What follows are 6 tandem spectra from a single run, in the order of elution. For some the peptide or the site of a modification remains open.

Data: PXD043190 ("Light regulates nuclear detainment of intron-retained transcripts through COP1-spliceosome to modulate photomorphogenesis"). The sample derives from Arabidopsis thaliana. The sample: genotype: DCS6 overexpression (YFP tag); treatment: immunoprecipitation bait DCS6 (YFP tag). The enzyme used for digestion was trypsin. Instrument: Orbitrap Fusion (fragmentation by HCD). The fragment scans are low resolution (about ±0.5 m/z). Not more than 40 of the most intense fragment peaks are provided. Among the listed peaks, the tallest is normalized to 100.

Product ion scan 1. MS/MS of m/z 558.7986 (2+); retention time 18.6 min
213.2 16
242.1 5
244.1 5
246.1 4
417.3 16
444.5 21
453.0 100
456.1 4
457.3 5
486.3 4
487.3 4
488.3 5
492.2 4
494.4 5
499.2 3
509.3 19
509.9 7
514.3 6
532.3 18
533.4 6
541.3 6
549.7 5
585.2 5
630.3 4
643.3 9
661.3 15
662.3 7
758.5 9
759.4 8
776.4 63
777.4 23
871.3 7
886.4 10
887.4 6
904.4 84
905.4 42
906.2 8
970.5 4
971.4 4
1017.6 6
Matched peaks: 246.1 y2; 417.3 y4; 532.3 y5; 661.3 y6; 776.4 y7; 904.4 y8; 453.0 y8^2; 1017.6 y9; 509.3 y9^2; 213.2 b2; 585.2 b5; 871.3 b8; 970.5 b9; 514.3 y5-H2O; 643.3 y6-H2O; 886.4 y8-H2O; 533.4 y5 iso1; 662.3 y6 iso1; 777.4 y7 iso1; 905.4 y8 iso1
Matches: {"VIKDEN[+0.9840]GNVK": "95%"}
Modified residues: deamidation on N6; Calculated monoisotopic mass: 1115.5823 Da

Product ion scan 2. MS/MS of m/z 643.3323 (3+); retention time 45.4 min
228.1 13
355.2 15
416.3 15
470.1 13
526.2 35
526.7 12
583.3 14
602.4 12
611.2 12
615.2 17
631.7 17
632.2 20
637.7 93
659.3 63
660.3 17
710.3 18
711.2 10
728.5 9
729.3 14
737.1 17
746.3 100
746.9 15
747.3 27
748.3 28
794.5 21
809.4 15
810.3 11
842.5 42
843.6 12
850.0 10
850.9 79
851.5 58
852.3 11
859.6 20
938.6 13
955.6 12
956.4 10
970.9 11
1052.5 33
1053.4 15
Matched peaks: 416.3 y3; 602.4 y5; 659.3 y6; 746.3 y7; 859.6 y8; 737.1 y13^2; 794.5 y14^2; 850.9 y15^2; 228.1 b2; 955.6 b8; 729.3 y7-NH3; 710.3 b6-NH3; 809.4 b7-NH3; 526.2 b9-H2O^2; 637.7 parent-H2O^3; 660.3 y6 iso1; 711.2 b6-NH3 iso1
Matches: {"QVIDRDVENLSGGELQR": "99%"}
Modified residues: none; Calculated monoisotopic mass: 1926.9759 Da; Species: Arabidopsis thaliana

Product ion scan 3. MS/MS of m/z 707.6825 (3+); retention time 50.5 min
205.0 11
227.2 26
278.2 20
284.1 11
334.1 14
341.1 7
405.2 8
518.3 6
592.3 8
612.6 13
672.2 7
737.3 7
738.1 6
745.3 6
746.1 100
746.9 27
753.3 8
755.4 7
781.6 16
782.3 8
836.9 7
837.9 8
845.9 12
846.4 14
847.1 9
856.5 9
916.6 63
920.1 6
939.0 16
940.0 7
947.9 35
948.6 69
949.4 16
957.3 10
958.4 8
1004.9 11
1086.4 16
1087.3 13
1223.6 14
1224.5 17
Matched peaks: 278.2 y2; 592.3 y5; 755.4 y6; 856.5 y7; 957.3 y8; 1086.4 y9; 1223.6 y10; 612.6 y10^2; 746.1 y13^2; 781.6 y14^2; 845.9 y15^2; 947.9 y17^2; 1004.9 y18^2; 227.2 b2; 284.1 b3; 518.3 b10^2; 836.9 y15-H2O^2; 939.0 y17-H2O^2; 958.4 y8 iso1; 1087.3 y9 iso1
Matches: {"LIGM[+15.9949]EAPGIHETTYNSIMK": "99%"}
Modified residues: oxidation on M4; Calculated monoisotopic mass: 2120.0282 Da; Species: Arabidopsis thaliana

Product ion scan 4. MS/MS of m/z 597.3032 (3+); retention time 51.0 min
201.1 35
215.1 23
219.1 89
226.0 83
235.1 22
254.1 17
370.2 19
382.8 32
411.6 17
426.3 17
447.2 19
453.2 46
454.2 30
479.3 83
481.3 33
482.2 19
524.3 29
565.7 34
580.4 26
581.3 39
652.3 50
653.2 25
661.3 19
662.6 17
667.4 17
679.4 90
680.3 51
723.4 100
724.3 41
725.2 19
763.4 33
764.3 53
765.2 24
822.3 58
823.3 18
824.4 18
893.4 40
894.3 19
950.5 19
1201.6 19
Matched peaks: 219.1 y2; 201.1 b2; 426.3 b4; 580.4 b6; 679.4 b7; 822.3 b18^2; 661.3 b7-H2O; 680.3 b7 iso1
Matches: {"VTPQPGVPPEEAGAAVAAE": "35%"}

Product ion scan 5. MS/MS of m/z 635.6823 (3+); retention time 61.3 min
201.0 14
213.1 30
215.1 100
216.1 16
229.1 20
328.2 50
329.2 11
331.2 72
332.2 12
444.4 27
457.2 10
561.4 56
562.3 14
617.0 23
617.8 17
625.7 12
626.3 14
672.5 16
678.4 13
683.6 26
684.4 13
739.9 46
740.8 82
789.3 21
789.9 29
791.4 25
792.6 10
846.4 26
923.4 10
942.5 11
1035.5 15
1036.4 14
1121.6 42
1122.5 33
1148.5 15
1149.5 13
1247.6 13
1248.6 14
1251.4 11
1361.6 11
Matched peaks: 331.2 y3; 444.4 y4; 672.5 y6; 923.4 y8; 1121.6 y10; 561.4 y10^2; 625.7 y11^2; 683.6 y12^2; 739.9 y13^2; 789.9 y14^2; 846.4 y15^2; 215.1 b2; 328.2 b3; 791.4 y7-H2O; 617.0 y11-H2O^2; 1122.5 y10 iso1
Matches: {"TLLVLDEPTNHLDIPSK": "99%"}
Modified residues: none; Calculated monoisotopic mass: 1904.0255 Da

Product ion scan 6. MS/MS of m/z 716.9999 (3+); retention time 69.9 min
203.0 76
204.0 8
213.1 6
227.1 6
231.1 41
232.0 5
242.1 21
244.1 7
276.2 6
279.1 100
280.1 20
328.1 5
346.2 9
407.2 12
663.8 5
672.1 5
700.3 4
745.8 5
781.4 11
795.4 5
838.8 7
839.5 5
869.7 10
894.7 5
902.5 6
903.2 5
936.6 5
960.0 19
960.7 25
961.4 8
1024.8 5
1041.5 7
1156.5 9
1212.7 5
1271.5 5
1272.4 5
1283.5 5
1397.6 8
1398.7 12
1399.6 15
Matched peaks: 279.1 y2; 407.2 y3; 795.4 y6; 672.1 y10^2; 745.8 y11^2; 838.8 y13^2; 902.5 y14^2; 960.0 y15^2; 1024.8 y16^2; 231.1 b2; 346.2 b3; 213.1 b2-H2O; 328.1 b3-H2O; 203.0 a2
Matches: {"TEDQDAFERDFFQLKPY": "99%"}
Modified residues: none; Calculated monoisotopic mass: 2147.9800 Da